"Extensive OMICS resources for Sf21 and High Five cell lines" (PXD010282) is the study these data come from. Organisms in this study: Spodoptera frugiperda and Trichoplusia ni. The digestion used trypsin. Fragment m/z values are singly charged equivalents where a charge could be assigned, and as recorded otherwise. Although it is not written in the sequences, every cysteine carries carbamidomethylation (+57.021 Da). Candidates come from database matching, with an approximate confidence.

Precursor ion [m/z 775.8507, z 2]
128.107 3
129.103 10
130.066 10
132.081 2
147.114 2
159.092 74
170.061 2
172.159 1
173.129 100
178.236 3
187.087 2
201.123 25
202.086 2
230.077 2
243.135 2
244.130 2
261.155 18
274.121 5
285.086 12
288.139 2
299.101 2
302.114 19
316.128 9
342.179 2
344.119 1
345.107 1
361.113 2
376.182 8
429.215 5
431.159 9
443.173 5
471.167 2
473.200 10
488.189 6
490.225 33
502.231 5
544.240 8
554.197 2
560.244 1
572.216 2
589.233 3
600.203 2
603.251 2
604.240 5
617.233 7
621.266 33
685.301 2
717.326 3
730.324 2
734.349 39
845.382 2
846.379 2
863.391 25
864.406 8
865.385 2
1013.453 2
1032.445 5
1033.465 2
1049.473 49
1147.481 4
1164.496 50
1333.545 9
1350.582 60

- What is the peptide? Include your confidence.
  TVWDWELMNDNK
Probability: 99%

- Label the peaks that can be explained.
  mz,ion
173.129,a2
159.092,Imm-W
1350.582,y10
1164.496,y9
1049.473,y8
734.349,y6
621.266,y5
490.225,y4
863.391,y7
201.123,b2
302.114,int. WD
261.155,y2
129.103,y1-H2O
473.200,y4-NH3
431.159,int. DWE
316.128,int. WE
1333.545,y10-NH3
544.240,int. DWEL
376.182,y3
617.233,int. WDWE
488.189,int. WDW
1032.445,y8-NH3
502.231,b4
429.215,int. WEL
604.240,y5-NH3
274.121,int. WD-CO
1147.481,y9-NH3
717.326,y6-NH3
230.077,int. ND
244.130,y2-NH3
845.382,y7-H2O
603.251,y5-H2O
147.114,y1
243.135,int. EL
344.119,int. NDN

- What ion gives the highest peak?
  m/z 173.129 corresponds to a2, i.e. the first 2 residues (TV), charge 1+, minus CO.

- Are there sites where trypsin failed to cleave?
  Missed cleavages: none.

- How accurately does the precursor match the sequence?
  Compared with the calculated m/z (775.8508), the error amounts to -0.2 ppm.